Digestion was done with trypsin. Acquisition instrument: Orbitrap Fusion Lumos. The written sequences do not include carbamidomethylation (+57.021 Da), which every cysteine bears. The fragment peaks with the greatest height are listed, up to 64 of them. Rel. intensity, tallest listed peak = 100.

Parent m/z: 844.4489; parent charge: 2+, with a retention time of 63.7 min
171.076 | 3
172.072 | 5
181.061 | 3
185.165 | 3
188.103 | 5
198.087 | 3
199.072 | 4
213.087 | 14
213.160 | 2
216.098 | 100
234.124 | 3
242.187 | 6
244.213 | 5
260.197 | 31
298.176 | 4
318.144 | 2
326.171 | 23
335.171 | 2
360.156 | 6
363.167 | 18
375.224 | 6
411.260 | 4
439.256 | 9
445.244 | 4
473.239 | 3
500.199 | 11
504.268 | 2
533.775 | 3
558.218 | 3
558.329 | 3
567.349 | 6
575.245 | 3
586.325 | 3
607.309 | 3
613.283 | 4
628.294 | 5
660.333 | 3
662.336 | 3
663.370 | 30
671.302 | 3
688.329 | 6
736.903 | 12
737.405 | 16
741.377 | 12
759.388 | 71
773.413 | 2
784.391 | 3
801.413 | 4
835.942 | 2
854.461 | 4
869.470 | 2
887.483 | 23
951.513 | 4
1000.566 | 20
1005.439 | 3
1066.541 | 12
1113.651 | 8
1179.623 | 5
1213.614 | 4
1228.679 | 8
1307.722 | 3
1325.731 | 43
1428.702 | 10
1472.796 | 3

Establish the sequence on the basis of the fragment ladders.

Precursor (2+) at m/z 844.4489: neutral mass 1686.883 Da.

From a start of water plus a proton (19.018), the y ions read from the C-terminal end:
y2 260.197: +241.179 = a gap, perhaps K + L/I
y3 375.224: +115.027 = D
y4 504.268: +129.044 = E
y6 662.336: +158.068 = a gap, perhaps A + S, or G + T
y7 759.388: +97.052 = P
y8 887.483: +128.095 = K
y9 1000.566: +113.083 = L/I
y10 1113.651: +113.085 = L/I
y11 1228.679: +115.028 = D
y12 1325.731: +97.052 = P
y13 1472.796: +147.065 = F
Gap from the last y ion to MH+: 215.09 = a gap, perhaps N + T, or Q + S

Starting from a proton (1.007), the b series reads from the N-terminus:
b2 216.098: +215.091 = a gap, perhaps N + T, or Q + S
b3 363.167: +147.069 = F
b5 575.245: +212.078 = a gap, perhaps D + P
b6 688.329: +113.084 = L/I
b7 801.413: +113.084 = L/I
b? 1428.702: +627.289 = an open gap
(MH+ - H2O) less the final b ion: 241.18 = a gap, perhaps K + L/I

Together the steps give <215.091>FPDLLKP<158.068>ED<241.179>, with each open stretch written as its mass. Any L could be I.

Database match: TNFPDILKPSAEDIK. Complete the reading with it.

215.091: TN, 215.091 by calculation
158.068: SA, 158.069 by calculation
241.179: IK, 241.179 by calculation
Whole peptide: calculated 1686.883 Da, measured 1686.883.

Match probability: 99%
Annotated peaks: 188.103 a2; 198.087 b2-H2O; 199.072 b2-NH3; 213.087 int. PD; 216.098 b2; 242.187 y2-H2O; 260.197 y2; 326.171 int. PDI; 335.171 a3; 360.156 int. FPD; 363.167 b3; 375.224 y3; 439.256 int. PDIL; 473.239 int. FPDI; 500.199 int. PSAED; 504.268 y4; 558.218 b5-NH3; 567.349 int. PDILK; 575.245 b5; 613.283 int. PSAEDI; 660.333 a6; 662.336 y6; 663.370 y12^2; 671.302 b6-NH3; 688.329 b6; 736.903 y13^2; 737.405 y13^2+i; 741.377 y7-H2O; 759.388 y7; 784.391 b7-NH3; 801.413 b7; 835.942 precursor-NH3^2; 869.470 y8-H2O; 887.483 y8; 1000.566 y9; 1113.651 y10; 1228.679 y11; 1307.722 y12-H2O; 1325.731 y12; 1428.702 b13; 1472.796 y13